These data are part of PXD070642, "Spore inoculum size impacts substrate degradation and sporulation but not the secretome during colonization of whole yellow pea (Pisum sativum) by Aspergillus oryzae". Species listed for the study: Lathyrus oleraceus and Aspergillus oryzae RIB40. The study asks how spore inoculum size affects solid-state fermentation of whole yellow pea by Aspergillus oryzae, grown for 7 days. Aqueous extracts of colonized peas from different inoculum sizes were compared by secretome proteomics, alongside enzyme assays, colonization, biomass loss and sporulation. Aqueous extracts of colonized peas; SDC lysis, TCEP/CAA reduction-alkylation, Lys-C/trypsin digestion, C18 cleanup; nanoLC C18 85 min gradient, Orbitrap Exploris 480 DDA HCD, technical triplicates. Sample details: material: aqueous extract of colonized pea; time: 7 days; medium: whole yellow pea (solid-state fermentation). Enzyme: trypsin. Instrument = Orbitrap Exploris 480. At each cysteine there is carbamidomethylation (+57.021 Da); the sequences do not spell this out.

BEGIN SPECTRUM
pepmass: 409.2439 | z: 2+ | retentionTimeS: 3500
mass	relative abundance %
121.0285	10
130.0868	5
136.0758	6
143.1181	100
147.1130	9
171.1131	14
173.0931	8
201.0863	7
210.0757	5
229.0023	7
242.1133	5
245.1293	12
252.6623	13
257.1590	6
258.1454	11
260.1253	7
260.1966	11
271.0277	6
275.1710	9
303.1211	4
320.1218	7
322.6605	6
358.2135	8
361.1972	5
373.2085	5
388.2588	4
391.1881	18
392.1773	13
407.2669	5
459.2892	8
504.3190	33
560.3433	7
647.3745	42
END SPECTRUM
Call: GISTAIQK - near certain
Molecular formula: C35H64N10O12 | Share of listed intensity explained: 58% | Bonds covered: 6 of 7 | Protein match: Cell wall mannoprotein 1 (AO090011000119, Q2U193) | Protein positions: 159-166 | Stretches of unproven order: G1-I2
Labelled peaks:
130.0868  y1-NH3
143.1181  a2
147.1130  y1
171.1131  b2
173.0931  internal-TA
242.1133  internal-STA-H2O
257.1590  y2-H2O
258.1454  b3
260.1253  internal-STA
275.1710  y2
373.2085  internal-ISTA
388.2588  y3
459.2892  y4
560.3433  y5
647.3745  y6